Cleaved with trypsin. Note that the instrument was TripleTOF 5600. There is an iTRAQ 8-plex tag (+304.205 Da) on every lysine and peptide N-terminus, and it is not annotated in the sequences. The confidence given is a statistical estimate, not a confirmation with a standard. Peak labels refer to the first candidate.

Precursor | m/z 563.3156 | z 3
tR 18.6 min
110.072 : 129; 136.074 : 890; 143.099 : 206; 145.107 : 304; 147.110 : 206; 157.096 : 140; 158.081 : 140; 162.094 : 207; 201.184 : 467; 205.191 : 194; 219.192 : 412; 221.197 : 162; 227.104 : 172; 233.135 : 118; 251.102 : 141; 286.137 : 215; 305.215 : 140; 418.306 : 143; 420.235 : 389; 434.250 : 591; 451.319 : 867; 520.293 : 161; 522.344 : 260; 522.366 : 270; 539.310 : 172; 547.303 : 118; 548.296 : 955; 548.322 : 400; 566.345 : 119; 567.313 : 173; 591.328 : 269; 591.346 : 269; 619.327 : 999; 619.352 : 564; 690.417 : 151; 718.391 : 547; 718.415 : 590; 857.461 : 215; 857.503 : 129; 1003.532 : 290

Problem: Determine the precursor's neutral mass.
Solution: With 1.00728 as the proton mass, (m/z − 1.00728) × 3 = 1686.925 Da.

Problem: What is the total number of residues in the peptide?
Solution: The peptide has 10 residues.

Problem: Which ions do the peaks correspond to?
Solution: y1 (451.32), y2 (522.37), y5 (857.46), b1 (434.25), b2 (548.30), b3 (619.33), b4 (718.42), b7 (1003.53), y5-H2O(2+) (420.24), y9-NH3(2+) (619.35), a2 (520.29), a3 (591.35), internal-IGD (286.14), immonium Y (136.07), tag ion (305.22)

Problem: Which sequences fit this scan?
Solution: ENAVIGDYAK, confident, 99%